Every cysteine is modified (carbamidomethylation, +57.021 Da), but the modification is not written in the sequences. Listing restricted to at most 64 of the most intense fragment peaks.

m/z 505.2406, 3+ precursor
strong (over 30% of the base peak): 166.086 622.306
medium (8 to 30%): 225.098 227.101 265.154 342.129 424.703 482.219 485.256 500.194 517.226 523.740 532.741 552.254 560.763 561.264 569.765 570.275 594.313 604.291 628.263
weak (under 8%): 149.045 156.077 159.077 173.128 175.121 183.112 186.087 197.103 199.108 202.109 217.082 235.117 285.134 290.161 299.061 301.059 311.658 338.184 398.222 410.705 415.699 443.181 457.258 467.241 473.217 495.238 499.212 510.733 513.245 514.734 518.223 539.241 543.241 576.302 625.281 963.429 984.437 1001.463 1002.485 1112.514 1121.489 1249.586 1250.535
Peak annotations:
y1: 166.086
y2: 265.154
b2: 225.098
b3: 338.184
b4: 485.256
b5: 622.306
b5(2+): 311.658
b7(2+): 424.703
b8: 963.429
b8(2+): 482.219
b9(2+): 532.741
b10: 1121.489
b11(2+): 625.281
b4-18: 467.241
b5-18: 604.291
b7-18(2+): 415.699
b8-18(2+): 473.217
b9-18(2+): 523.740
b10-18(2+): 552.254
a2: 197.103
a4: 457.258
a5: 594.313
internal-TG: 159.077
internal-GQ: 186.087
internal-PE-28: 199.108
internal-DT: 217.082
internal-PE: 227.101
internal-HP: 235.117
internal-FH: 285.134
internal-PED: 342.129
internal-PEDTG: 500.194
Plausible peptides:
1. HSLFHPEDTGQVF	99%
Mods: none; Formula: C69H96N18O21; Explained intensity: 64%; From protein: Prostate-specific antigen (KLK3, P07288); Position in protein: 78-90; Taxon: Homo sapiens; Peptide ends: one end was not made by the enzyme

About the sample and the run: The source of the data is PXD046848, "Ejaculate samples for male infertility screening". Source organism: Homo sapiens. The sample: material: whole ejaculate; clinical group: healthy normozoospermic fertile. Enzyme used for proteolysis: trypsin. For these measurements the instrument was Q Exactive HF.